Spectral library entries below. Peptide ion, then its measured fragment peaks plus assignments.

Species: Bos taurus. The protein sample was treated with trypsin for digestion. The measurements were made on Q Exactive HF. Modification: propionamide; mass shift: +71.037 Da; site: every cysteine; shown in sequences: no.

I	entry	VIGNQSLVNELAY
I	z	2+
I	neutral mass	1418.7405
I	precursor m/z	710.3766
| Mass | RelativeIntensity | annotation |
| --- | --- | --- |
| 101.071 | 130 | imm(Q) |
| 102.055 | 318 | imm(E) |
| 103.292 | 61 |  |
| 119.167 | 59 |  |
| 120.081 | 167 |  |
| 129.101 | 99 |  |
| 136.075 | 467 | imm(Y) |
| 147.112 | 78 |  |
| 157.134 | 112 | int LA-CO |
| 165.054 | 248 |  |
| 182.081 | 1000 | y1 |
| 185.127 | 133 | int LA |
| 185.164 | 372 | a2 |
| 199.179 | 111 |  |
| 213.159 | 210 | b2 |
| 214.118 | 126 | int VN |
| 218.816 | 89 |  |
| 226.081 | 136 | int NE-H2O |
| 226.120 | 78 |  |
| 234.628 | 78 |  |
| 241.806 | 84 |  |
| 244.091 | 396 | int NE |
| 248.935 | 68 |  |
| 253.118 | 609 | y2 |
| 303.557 | 146 |  |
| 343.158 | 153 | int VNE |
| 357.173 | 152 |  |
| 406.239 | 73 |  |
| 512.284 | 107 | b5 |
| 519.265 | 103 |  |
| 527.781 | 143 |  |
| 528.280 | 157 |  |
| 582.285 | 123 | b6-NH3 |
| 599.313 | 167 | b6 |
| 677.356 | 88 |  |
| 695.379 | 121 |  |
| 712.395 | 194 | b7 |
| 794.434 | 88 | b8-NH3 |
| 811.469 | 161 | b8 |
| 842.404 | 195 |  |
| 909.486 | 84 |  |
| 925.515 | 97 | b9 |
| 926.495 | 87 |  |
| 1036.531 | 82 | y9 |
| 1037.515 | 117 | b10-NH3 |
| 1054.550 | 433 | b10 |
//
Confidence in the match: almost certain, 99%

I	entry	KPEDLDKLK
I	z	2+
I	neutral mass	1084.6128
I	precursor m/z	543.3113
| Mass | RelativeIntensity | annotation |
| --- | --- | --- |
| 77.136 | 38 |  |
| 77.639 | 36 |  |
| 84.081 | 1000 | imm(K-NH3) |
| 86.097 | 506 | imm(L/I) |
| 87.056 | 48 |  |
| 97.876 | 36 |  |
| 101.107 | 145 | a1 |
| 110.071 | 90 |  |
| 112.755 | 35 |  |
| 120.081 | 141 |  |
| 129.102 | 884 | y1-H2O |
| 129.112 | 31 |  |
| 130.087 | 185 | y1-NH3 |
| 136.075 | 90 |  |
| 143.226 | 34 |  |
| 147.113 | 417 | y1 |
| 169.133 | 88 |  |
| 175.118 | 67 |  |
| 197.127 | 108 |  |
| 199.179 | 45 |  |
| 201.123 | 59 |  |
| 212.564 | 38 |  |
| 212.969 | 143 |  |
| 226.154 | 123 | b2 |
| 240.133 | 55 |  |
| 242.184 | 45 | y2-H2O |
| 246.004 | 40 |  |
| 260.195 | 108 | y2 |
| 278.226 | 37 |  |
| 284.164 | 47 |  |
| 326.092 | 38 |  |
| 329.193 | 54 |  |
| 346.186 | 38 |  |
| 355.198 | 52 | b3 |
| 388.296 | 176 | y3 |
| 416.223 | 95 |  |
| 455.206 | 42 |  |
| 461.249 | 49 | b8-H2O^2 |
| 470.257 | 55 | b8^2 |
| 479.265 | 215 | y8^2 |
| 525.792 | 69 |  |
| 529.306 | 102 |  |
| 534.307 | 289 | precursor-H2O^2 |
| 534.805 | 342 | precursor-NH3^2 |
| 570.237 | 52 | int PEDLD |
| 597.826 | 44 |  |
| 642.394 | 224 |  |
| 698.334 | 157 | b6 |
| 731.423 | 51 | y6 |
| 742.450 | 47 |  |
| 793.403 | 62 |  |
| 809.415 | 41 | b7-NH3 |
| 811.416 | 80 |  |
| 826.430 | 75 | b7 |
| 860.471 | 127 | y7 |
| 921.500 | 53 | b8-H2O |
| 922.505 | 57 | b8-H2O 13C |
| 939.505 | 141 | b8 |
| 940.494 | 76 | y8-NH3 |
| 957.527 | 425 | y8 |
//
Confidence in the match: almost certain, 99%

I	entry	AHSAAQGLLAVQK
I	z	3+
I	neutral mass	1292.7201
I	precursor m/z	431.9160
| Mass | RelativeIntensity | annotation |
| --- | --- | --- |
| 98.985 | 119 |  |
| 101.071 | 582 | imm(Q) |
| 102.055 | 123 |  |
| 110.071 | 167 | imm(H) |
| 120.081 | 199 |  |
| 129.066 | 234 |  |
| 129.102 | 637 | y1-H2O |
| 130.086 | 222 | y1-NH3 |
| 136.076 | 840 |  |
| 141.066 | 230 |  |
| 143.118 | 269 |  |
| 147.113 | 474 | y1 |
| 157.133 | 95 |  |
| 159.077 | 401 |  |
| 171.113 | 180 |  |
| 175.119 | 329 |  |
| 185.129 | 124 |  |
| 187.071 | 224 |  |
| 196.145 | 273 |  |
| 197.128 | 617 |  |
| 200.103 | 102 |  |
| 205.611 | 113 |  |
| 209.103 | 272 | b2 |
| 214.155 | 263 |  |
| 224.139 | 122 |  |
| 225.122 | 93 |  |
| 228.133 | 172 |  |
| 240.134 | 103 |  |
| 257.159 | 241 | y2-H2O |
| 258.144 | 376 | y2-NH3 |
| 260.196 | 191 |  |
| 275.171 | 344 | y2 |
| 279.685 | 98 | y5^2 |
| 284.197 | 96 | int GLL |
| 296.134 | 141 | b3 |
| 303.633 | 99 | b7-NH3^2 |
| 311.682 | 265 |  |
| 312.147 | 112 | b7^2 |
| 349.162 | 321 | b4-H2O |
| 363.165 | 187 |  |
| 367.172 | 162 | b4 |
| 371.231 | 104 |  |
| 374.239 | 385 | y3 |
| 388.252 | 113 |  |
| 414.238 | 96 |  |
| 423.249 | 1000 |  |
| 438.210 | 415 | b5 |
| 445.277 | 765 | y4 |
| 455.235 | 145 |  |
| 459.294 | 491 |  |
| 462.248 | 161 |  |
| 558.363 | 767 | y5 |
| 563.297 | 407 |  |
| 586.296 | 223 |  |
| 605.280 | 100 | b7-H2O |
| 606.266 | 155 | b7-NH3 |
| 622.355 | 740 |  |
| 623.282 | 687 | b7 |
| 634.332 | 244 |  |
| 687.356 | 115 |  |
| 705.370 | 170 |  |
| 719.351 | 99 | b8-NH3 |
| 728.464 | 214 | y7 |
| 736.372 | 218 | b8 |
//
Confidence in the match: almost certain, 99%